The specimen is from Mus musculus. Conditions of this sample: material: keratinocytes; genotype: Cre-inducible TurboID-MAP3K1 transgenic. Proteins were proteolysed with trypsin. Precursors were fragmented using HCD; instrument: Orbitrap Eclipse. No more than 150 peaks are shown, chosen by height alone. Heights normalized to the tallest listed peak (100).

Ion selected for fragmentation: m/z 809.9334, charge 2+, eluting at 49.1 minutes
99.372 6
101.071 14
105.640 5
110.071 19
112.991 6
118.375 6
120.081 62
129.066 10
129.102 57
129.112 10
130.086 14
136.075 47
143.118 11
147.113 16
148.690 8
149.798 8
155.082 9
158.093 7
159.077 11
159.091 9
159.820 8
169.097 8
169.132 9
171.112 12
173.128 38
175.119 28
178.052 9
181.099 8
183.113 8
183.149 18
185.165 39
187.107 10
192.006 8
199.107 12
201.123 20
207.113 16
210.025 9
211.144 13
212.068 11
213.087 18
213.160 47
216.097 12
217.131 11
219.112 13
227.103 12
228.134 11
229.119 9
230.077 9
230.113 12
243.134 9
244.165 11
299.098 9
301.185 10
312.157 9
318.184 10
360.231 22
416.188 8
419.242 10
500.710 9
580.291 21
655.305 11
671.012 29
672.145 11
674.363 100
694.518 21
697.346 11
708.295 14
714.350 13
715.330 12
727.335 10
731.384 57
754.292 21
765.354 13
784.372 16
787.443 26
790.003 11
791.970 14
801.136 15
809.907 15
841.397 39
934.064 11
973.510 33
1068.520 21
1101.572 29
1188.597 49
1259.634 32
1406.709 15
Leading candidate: VLFASQE(cam)IPASPFR 90%
Calculated mass: 1617.8515 Da; Mass error: +0.5 ppm; Share of listed intensity explained: 33%; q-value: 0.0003; Organism: Mus musculus
Identified fragments:
- 674.36: y6
- 120.08: imm F
- 1188.60: y10
- 213.16: b2
- 185.17: a2
- 973.51: y8
- 1259.63: y11
- 1101.57: y9
- 175.12: y1
- 787.44: y7
- 360.23: b3
- 1406.71: y12
- 101.07: imm Q
- 419.24: y3
- 158.09: y1-NH3